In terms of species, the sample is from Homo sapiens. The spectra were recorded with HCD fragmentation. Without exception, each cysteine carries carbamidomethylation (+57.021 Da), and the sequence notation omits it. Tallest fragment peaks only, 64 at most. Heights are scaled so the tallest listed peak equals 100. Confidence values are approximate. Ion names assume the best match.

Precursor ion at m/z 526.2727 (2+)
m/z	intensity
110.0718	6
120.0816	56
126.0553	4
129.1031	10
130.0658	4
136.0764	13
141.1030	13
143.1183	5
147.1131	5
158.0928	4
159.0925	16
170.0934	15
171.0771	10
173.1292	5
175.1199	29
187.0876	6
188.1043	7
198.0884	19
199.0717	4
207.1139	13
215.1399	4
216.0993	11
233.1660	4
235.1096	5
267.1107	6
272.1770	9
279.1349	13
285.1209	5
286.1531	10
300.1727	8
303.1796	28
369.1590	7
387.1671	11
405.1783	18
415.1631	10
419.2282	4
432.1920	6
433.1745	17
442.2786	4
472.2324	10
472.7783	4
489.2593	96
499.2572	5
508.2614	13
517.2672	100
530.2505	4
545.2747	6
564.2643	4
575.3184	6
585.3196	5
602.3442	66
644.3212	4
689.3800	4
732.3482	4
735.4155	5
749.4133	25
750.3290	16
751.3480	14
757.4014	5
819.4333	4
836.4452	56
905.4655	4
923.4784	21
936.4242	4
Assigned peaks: 175.1199 = y1+ | 303.1796 = y2+ | 489.2593 = y3+ | 602.3442 = y4+ | 749.4133 = y5+ | 836.4452 = y6+ | 923.4784 = y7+ | 216.0993 = b2+ | 158.0928 = y1-NH3+ | 286.1531 = y2-NH3+ | 472.2324 = y3-NH3+ | 585.3196 = y4-NH3+ | 905.4655 = y7-H2O+ | 198.0884 = b2-H2O+ | 199.0717 = b2-NH3+ | 285.1209 = b3-H2O+ | 432.1920 = b4-H2O+ | 433.1745 = b4-NH3+ | 545.2747 = b5-H2O+ | 188.1043 = a2+ | 517.2672 = parent-H2O++ | 207.1139 = int(SF-CO) | 235.1096 = int(SF) | 272.1770 = int(LW-CO) | 300.1727 = int(LW) | 120.0816 = immonium F | 159.0925 = immonium W
First choice: QSSFLWQR 0.99
Mods: none
Chemical formula: C48H70N14O13
Matched intensity: 70%